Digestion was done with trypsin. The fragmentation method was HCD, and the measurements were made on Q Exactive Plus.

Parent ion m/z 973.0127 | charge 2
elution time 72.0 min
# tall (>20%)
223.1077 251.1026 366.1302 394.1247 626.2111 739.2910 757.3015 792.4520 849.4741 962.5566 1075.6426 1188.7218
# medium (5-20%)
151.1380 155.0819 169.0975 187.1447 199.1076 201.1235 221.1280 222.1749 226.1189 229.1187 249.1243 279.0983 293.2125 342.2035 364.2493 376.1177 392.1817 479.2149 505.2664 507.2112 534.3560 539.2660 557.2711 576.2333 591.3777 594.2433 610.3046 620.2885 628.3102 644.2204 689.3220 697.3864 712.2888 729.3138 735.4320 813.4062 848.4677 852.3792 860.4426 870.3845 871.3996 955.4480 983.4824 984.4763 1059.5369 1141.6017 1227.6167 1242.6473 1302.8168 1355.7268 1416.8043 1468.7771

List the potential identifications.
1) SYDYDLIIIGGGSGGLAAAK[Label:2H(4)] (0.99)

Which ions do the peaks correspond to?
mz,ion
151.1380,y1
201.1235,internal DL-CO
222.1749,y2
223.1077,a2
229.1187,internal DL
251.1026,b2
279.0983,internal YD
293.2125,y3
342.2035,internal DLI
364.2493,y4
366.1302,b3
392.1817,internal YDL
394.1247,internal DYD
505.2664,internal YDLI
507.2112,internal DYDL
534.3560,y6
591.3777,y7
626.2111,b5-H2O
644.2204,b5
729.3138,a6
735.4320,y9
739.2910,b6-H2O
757.3015,b6
792.4520,y10
849.4741,y11
852.3792,b7-H2O
870.3845,b7
962.5566,y12
1075.6426,y13
1188.7218,y14

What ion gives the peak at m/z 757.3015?
At m/z 757.3015: b6, corresponding to the first 6 residues (SYDYDL), charge 1+.

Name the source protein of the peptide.
Thioredoxin reductase 1, cytoplasmic (TXNRD1, Q16881), residues 160 to 179.

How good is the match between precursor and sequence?
-1.7 ppm, based on a calculated m/z of 973.0144.